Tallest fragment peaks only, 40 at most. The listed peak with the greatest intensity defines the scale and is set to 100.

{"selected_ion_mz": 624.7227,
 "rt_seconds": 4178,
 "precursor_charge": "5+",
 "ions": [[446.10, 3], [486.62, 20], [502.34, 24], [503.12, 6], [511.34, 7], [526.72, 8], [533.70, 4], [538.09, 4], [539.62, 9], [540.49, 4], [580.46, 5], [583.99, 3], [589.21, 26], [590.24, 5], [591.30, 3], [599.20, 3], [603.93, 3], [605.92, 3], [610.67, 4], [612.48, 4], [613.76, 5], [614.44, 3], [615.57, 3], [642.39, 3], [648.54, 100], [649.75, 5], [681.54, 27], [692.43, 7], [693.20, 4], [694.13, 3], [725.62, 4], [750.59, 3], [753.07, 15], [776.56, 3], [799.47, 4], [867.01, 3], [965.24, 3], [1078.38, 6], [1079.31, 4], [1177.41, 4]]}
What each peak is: 753.07: y13++, 867.01: y15++, 648.54: y17+++, 681.54: y18+++, 538.09: b5, 965.24: b9, 1078.38: b10, 1177.41: b11, 589.21: b11++, 1079.31: b10 isotope
Match: YASICQQNGIVPIVEPEILPDGDHDLKR
Reliability: 0.90
Next best: n/a
Elemental formula: C137H219N37O44S | Precursor error: +0.4 ppm | Explained intensity: 54% | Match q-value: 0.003 | Observed mass: 3118.577 Da | Residues whose order the peaks leave open: Y1-C5, Q6-G9, P12-I13, V14-E15, P16-R28

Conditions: Proteins were cut into peptides with trypsin. Fragmentation mode: CID. Fragment m/z values are accurate only to about 0.5.